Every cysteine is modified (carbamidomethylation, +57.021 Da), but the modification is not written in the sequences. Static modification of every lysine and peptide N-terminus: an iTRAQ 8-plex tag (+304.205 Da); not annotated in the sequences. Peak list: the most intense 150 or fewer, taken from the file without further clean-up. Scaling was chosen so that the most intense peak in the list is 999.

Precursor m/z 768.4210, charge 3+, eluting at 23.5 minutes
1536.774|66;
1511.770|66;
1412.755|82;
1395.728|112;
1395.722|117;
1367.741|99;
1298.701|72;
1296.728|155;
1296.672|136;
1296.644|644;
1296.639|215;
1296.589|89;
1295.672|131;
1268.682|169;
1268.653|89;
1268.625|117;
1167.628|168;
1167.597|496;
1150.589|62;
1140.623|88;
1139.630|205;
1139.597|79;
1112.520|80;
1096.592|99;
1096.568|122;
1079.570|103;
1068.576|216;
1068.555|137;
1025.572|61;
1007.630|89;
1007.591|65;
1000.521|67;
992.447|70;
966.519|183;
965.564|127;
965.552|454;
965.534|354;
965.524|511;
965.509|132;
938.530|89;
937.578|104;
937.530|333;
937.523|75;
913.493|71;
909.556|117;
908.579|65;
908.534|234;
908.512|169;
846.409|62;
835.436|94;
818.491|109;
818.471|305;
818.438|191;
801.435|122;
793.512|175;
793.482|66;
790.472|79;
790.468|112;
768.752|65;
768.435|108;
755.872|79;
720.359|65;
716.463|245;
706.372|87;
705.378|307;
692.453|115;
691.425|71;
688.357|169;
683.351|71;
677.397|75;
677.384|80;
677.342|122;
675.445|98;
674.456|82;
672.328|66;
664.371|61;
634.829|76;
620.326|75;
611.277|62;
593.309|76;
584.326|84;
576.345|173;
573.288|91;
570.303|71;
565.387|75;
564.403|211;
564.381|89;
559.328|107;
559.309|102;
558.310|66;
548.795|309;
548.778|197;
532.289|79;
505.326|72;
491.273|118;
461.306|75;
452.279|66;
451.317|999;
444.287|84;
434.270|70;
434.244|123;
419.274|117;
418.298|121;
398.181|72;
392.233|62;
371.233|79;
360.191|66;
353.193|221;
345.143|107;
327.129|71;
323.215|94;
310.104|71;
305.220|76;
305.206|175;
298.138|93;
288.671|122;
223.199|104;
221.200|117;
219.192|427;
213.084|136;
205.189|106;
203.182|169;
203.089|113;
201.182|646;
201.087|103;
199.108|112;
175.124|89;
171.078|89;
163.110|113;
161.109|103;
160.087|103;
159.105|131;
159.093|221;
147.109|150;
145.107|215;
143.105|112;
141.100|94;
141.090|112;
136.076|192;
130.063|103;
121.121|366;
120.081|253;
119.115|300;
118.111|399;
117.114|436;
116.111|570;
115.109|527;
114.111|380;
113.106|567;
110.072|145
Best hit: RDELFMAEVN[Deamidated]TQLK
Posterior probability: 0.99
Modified residues: deamidation on N10
Chemical formula: C87[13C]14H167N25[15N]2O31S
Intensity explained: 40%
Bonds covered: 13 of 13
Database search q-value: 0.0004
Source protein: Mitochondrial outer membrane protein porin (Ahy_B10g105436, A0A444X7Z4)
Location: 48-61
Species: Arachis hypogaea
Neutral mass: 2302.241 Da
Residues the ladder does not order: none
Ions assigned: 113.106 reporter ion | 114.111 reporter ion | 115.109 reporter ion | 116.111 reporter ion | 117.114 reporter ion | 118.111 reporter ion | 119.115 reporter ion | 121.121 reporter ion | 288.671 b2^2+ | 353.193 b3^2+ | 451.317 y1 | 461.306 b1 | 548.795 b6^2+ | 559.309 b2-NH3 | 564.403 y2 | 576.345 b2 | 675.445 y3-NH3 | 677.384 a3 | 688.357 b3-NH3 | 692.453 y3 | 705.378 b3 | 755.872 b10^2+ | 790.472 a4 | 793.512 y4 | 801.435 b4-NH3 | 818.471 b4 | 908.534 y5 | 965.534 b5 | 1007.591 y6 | 1068.576 a6 | 1079.570 b6-NH3 | 1096.568 b6 | 1150.589 b7-NH3 | 1167.628 b7 | 1268.653 a8 | 1296.644 b8 | 1395.722 b9

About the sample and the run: The sample originates from Arachis hypogaea. Sample conditions: run type: fraction series; material: shell; extract: high-pH reversed-phase peptide fraction; itraq channels: mixed treatment conditions. Digestion of the proteins employed trypsin. The data come from TripleTOF 5600.